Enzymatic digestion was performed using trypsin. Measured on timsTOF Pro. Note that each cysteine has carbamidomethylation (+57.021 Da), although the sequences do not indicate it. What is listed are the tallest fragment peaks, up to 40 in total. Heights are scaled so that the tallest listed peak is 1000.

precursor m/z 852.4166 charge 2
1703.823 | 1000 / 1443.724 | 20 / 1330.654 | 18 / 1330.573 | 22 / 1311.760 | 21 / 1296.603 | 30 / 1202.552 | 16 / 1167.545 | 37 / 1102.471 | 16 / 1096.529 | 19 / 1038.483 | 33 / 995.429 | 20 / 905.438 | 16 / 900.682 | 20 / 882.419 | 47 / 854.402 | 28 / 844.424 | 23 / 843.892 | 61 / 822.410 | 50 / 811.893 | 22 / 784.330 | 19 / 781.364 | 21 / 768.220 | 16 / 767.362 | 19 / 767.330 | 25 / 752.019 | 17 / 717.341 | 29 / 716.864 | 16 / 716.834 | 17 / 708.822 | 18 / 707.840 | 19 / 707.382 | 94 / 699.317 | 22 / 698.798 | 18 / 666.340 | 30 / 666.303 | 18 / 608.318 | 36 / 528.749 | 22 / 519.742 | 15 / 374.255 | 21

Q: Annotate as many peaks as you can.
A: 666.340 (y(5)), 781.364 (y(6) +D), 882.419 (y(7) +T), 1096.529 (y(9) +VD), 1167.545 (y(10) +A), 716.834 (y(12)²⁺ +HQ), 767.362 (y(13)²⁺ +T), 608.318 (b(6)), 707.382 (b(7) +V), 822.410 (b(8) +D), 1038.483 (b(10) +TD), 519.742 (b(10)²⁺), 1330.573 (b(12) +YE), 707.840 (y(12)-H2O²⁺), 905.438 (b(9)-H2O), 843.892 (p-NH3²⁺), 1703.823 (p), 717.341 (y(12)²⁺ 13C)

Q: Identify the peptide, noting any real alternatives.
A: AVTHQAVDTDYELNK
ID confidence: almost certain

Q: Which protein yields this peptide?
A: Endonuclease domain-containing 1 protein-like (LOC115194903, A0A674AQS8, Salmo trutta), residues 125 to 139; it is shared, with other genes numbering 1.

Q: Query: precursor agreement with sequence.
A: Compared with the calculated m/z (852.4154), the error amounts to +1.4 ppm.

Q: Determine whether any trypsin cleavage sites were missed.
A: It has none.